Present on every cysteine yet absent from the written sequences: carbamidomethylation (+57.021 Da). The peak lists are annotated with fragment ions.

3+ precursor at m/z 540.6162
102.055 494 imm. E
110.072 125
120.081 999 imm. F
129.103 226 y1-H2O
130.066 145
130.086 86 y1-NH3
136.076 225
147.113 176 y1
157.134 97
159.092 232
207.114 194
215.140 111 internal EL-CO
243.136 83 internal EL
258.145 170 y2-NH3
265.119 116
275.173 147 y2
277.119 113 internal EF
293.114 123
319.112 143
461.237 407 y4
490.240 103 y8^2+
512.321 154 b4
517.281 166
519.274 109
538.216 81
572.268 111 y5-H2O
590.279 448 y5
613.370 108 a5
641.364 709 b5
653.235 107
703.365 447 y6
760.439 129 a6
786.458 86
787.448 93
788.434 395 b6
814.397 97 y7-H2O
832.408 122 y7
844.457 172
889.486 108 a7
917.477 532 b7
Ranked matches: {"IRELEFELEGEQK": "99%"}
Molecular formula: C71H114N18O25 | Monoisotopic mass: 1618.8203 Da | Precursor mass error: +4.0 ppm | Bond coverage: 8 of 12 | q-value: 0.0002 | Source protein: Myosin-3 (Myh3, P13541) | Position in protein: 1820-1832 | Taxon: Mus musculus | Residues the ladder does not order: I1-L4, G10-E11

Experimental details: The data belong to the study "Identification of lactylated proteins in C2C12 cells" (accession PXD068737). The biological material was derived from Mus musculus. C2C12 cells treated with 50 mM lactate; lysates immunoprecipitated with anti-lactyl antibody; LC-MS/MS on Orbitrap Exploris 480. Experimental condition: strain: C2C12; material: cells; treatment: lactate; dose: 50 mM; extract: anti-lactyl-lysine immunoprecipitation. Protease used: trypsin. Mass spectrometer: Orbitrap Exploris 480. Fragmentation method: HCD.